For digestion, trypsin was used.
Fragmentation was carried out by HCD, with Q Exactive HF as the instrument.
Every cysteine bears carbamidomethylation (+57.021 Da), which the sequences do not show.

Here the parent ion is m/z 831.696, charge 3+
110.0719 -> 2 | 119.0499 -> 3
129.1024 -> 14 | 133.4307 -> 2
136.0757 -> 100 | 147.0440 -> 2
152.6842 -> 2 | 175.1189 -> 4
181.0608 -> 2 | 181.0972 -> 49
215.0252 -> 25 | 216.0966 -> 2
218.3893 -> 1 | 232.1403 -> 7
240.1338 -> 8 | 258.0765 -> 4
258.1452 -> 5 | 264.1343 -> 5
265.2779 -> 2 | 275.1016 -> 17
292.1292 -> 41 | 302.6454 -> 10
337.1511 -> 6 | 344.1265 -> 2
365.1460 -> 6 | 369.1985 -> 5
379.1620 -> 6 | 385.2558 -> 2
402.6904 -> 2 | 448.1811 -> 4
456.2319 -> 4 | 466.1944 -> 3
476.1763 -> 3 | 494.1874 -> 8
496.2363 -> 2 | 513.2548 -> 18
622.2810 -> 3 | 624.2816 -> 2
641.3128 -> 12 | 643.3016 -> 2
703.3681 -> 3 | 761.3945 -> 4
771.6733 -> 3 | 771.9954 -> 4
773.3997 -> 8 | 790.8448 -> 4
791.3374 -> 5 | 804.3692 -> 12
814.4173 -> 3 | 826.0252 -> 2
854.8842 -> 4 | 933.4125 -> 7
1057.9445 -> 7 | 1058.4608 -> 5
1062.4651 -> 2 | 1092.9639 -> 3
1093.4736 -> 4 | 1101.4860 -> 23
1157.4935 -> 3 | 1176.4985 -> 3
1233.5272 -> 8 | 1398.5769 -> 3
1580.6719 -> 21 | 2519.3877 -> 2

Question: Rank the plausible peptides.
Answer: YQSGGYEKPSYGGGEEYQGSHGR
Reliability: almost certain

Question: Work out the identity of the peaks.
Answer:
136.0757: immonium Y
292.1292: b2
1101.4860: y21 2+
1580.6719: y15
513.2548: y5
275.1016: b2-NH3
804.3692: y7
641.3128: y6
1233.5272: y12
240.1338: int EK-H2O
933.4125: y8
232.1403: y2
1057.9445: y20 2+
365.1460: int SGGY
379.1620: b3
264.1343: a2
369.1985: y3
258.1452: int EK
1093.4736: y21-NH3 2+ 13C
175.1189: y1
854.8842: y16 2+
790.8448: y15 2+
456.2319: y4
1176.4985: y11
1092.9639: y21-NH3 2+
476.1763: b5-NH3
110.0719: immonium H
1062.4651: y9
624.2816: y6-NH3
826.0252: p-NH3 3+
216.0966: int QS
402.6904: y7 2+

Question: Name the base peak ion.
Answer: m/z 136.0757 is labelled immonium Y, which refers to the immonium ion of tyrosine.